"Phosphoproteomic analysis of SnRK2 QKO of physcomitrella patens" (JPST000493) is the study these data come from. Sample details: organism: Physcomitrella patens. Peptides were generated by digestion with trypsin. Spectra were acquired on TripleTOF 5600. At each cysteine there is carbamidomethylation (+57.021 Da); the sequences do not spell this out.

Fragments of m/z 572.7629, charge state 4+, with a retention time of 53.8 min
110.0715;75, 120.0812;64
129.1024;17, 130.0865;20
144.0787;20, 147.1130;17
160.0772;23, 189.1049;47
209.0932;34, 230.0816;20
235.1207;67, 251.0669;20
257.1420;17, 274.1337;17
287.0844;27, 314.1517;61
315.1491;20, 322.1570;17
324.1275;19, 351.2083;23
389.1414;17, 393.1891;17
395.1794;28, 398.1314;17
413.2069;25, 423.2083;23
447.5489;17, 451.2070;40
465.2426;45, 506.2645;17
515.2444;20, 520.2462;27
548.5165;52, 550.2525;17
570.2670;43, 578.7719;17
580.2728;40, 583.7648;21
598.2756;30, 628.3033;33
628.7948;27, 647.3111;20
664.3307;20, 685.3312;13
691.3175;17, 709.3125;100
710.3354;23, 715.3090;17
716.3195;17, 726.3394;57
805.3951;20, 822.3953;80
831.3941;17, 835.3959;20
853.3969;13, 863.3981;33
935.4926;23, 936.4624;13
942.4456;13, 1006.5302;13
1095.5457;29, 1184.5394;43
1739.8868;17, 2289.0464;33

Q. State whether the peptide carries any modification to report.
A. Yes. What should be reported: phosphorylation on S1.

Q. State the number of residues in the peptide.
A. The peptide has 19 residues.

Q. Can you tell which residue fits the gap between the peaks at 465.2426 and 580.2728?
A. A difference of 115.0302 is observed; it matches aspartate (D), residue mass 115.0269.

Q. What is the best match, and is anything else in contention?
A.
* S[Phospho]FPHFQHPSHALLEDNGFK | 99%

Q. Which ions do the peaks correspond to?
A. y1 = 147.1130 | y3 = 351.2083 | y4 = 465.2426 | y5 = 580.2728 | y6 = 709.3125 | y7 = 822.3953 | y8 = 935.4926 | y9 = 1006.5302 | y12 2+ = 664.3307 | b14 3+ = 570.2670 | y1-H2O = 129.1024 | y1-NH3 = 130.0865 | y6-H2O = 691.3175 | b3-H3PO4 = 314.1517 | b4-H3PO4 = 451.2070 | b5-H3PO4 = 598.2756 | b6-H3PO4 = 726.3394 | b7-H3PO4 = 863.3981 | b10-H3PO4 = 1184.5394 | b11-H3PO4 2+ = 628.3033 | a2 = 287.0844 | internal PH = 235.1207 | internal PSHA = 393.1891 | internal HFQH = 550.2525 | imm. H = 110.0715 | imm. F = 120.0812

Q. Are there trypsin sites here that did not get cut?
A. Zero.

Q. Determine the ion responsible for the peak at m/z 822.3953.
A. The ion at m/z 822.3953 is y7, corresponding to the last 7 residues (LEDNGFK), charge 1+.

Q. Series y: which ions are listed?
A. y1, y3, y4, y5, y6, y7, y8, y9 and y12.

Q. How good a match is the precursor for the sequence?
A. Calculated m/z: 572.7626; error: +0.6 ppm.